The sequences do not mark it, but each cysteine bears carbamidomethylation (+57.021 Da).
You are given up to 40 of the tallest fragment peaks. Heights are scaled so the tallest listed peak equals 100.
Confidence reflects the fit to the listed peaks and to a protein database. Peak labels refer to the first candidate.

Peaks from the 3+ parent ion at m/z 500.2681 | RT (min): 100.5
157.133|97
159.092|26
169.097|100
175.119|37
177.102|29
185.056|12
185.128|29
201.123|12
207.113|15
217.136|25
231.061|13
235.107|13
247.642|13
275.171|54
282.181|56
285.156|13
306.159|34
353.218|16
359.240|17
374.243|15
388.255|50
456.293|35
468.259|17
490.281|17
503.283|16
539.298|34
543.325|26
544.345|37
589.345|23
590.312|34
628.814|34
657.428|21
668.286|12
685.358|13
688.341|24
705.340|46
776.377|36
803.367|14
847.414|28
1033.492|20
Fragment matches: 275.171 = y3 +GAK; 388.255 = y4 +I; 503.283 = y5 +D; 590.312 = y6 +S; 705.340 = y7 +D; 776.377 = y8 +A; 847.414 = y9 +A; 1033.492 = y10 +W; 185.128 = b2 +AL; 282.181 = b3 +P; 353.218 = b4 +A; 201.123 = y2-NH3; 157.133 = a2; 169.097 = int(PA); 468.259 = int(PAIW); 539.298 = int(PAIWA); 159.092 = imm(W)
Top candidate: ALPAIWAADSDIGAK
Confidence: 99%
Close rivals: n/a
Formula: C68H107N17O21; Calculated monoisotopic mass: 1497.7827 Da; Source protein: Cytochrome c-554 (cycF, Q5LRM6); Residues: 100-114; Taxon: Ruegeria pomeroyi; Residues the ladder does not order: A1-L2, G13-K15

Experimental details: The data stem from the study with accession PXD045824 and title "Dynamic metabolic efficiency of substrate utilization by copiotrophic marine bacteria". Species listed for the study: Alteromonas macleodii and Ruegeria pomeroyi DSS-3. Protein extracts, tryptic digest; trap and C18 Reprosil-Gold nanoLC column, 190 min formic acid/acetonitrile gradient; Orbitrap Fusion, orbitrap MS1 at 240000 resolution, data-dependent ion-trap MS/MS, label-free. Sample details: strain: DSS-3; material: cells; medium: glucose + acetate. Digest: trypsin. Instrument for these spectra: Orbitrap Fusion.